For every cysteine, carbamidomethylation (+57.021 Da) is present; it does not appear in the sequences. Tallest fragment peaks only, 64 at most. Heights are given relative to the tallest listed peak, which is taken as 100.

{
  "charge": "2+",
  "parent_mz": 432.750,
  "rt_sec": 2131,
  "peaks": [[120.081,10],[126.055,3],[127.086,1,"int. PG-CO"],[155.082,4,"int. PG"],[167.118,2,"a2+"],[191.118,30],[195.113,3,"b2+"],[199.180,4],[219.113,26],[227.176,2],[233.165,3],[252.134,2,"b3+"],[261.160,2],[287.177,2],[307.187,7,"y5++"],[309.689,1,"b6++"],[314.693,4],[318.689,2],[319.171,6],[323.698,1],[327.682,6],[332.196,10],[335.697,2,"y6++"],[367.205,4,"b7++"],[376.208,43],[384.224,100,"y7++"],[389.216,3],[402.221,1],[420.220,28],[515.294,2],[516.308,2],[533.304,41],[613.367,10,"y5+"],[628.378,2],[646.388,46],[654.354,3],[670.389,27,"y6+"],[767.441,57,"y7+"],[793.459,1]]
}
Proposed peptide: PPGPLRDL - very strong
Modified residues: none | Monoisotopic mass: 863.4865 Da | Share of listed intensity explained: 44% | Bond coverage: 5 of 7

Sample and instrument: Sample details: run type: standard. The peptide ions were fragmented by HCD. Origin: chemical peptide synthesis.